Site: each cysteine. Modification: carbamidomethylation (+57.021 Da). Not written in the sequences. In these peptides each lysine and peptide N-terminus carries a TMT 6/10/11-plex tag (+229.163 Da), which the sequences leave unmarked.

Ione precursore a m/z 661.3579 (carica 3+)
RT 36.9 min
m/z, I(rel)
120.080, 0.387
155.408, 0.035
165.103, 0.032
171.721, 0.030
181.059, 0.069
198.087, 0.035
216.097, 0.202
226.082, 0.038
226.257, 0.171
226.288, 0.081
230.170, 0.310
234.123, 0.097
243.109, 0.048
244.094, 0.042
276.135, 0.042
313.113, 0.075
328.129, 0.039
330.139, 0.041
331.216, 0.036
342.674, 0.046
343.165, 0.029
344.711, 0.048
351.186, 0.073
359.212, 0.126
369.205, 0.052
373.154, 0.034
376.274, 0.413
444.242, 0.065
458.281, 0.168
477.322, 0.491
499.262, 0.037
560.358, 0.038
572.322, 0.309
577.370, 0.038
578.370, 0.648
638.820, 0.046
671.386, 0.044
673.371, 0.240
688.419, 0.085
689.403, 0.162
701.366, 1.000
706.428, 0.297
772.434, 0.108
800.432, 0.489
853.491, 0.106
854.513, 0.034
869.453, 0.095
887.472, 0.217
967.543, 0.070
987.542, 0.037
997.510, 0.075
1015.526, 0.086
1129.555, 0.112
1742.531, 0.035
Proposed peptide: EVNEVSQNFQTTK (very strong)
Modifications: only the fixed ones
Elemental formula: C80[13C]8H142N20[15N]2O29
Calculated monoisotopic mass: 1981.0522 Da
Precursor mass error: -0.2 ppm
Backbone bonds with an ion: 12 of 12
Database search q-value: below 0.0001
Protein: Protein Niban 1 (NIBAN1, Q9BZQ8)
Residues: 372-384
Species: Homo sapiens
Stretches of unproven order: none
Assignments: 701.37 -> b4; 578.37 -> y3; 477.32 -> y2; 800.43 -> b5; 376.27 -> y1; 120.08 -> imm. F; 230.17 -> whole tag; 572.32 -> b3; 706.43 -> y4; 673.37 -> a4; 887.47 -> b6; 216.10 -> int(SQ); 458.28 -> b2; 689.40 -> y4-NH3; 359.21 -> b1; 1129.56 -> b8; 772.43 -> a5; 853.49 -> y5; 869.45 -> b6-H2O; 1015.53 -> b7; 688.42 -> y4-H2O; 997.51 -> b7-H2O; 967.54 -> y6; 243.11 -> int(QN); 344.71 -> y4-H2O^2; 244.09 -> int(NE); 276.14 -> int(FQ); 330.14 -> int(SQN); 226.08 -> int(NE-H2O); 560.36 -> y3-H2O; 331.22 -> a1; 198.09 -> int(SQ-H2O)

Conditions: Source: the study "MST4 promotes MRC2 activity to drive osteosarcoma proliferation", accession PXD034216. Sampled organism(s): Homo sapiens. Sample details: strain: SaOS-2; material: osteosarcoma cells; tmt mix: MST4 overexpression and empty vector control, three replicates each. The proteins had been digested by trypsin. Fragmentation was carried out by HCD, with Orbitrap Fusion as the instrument.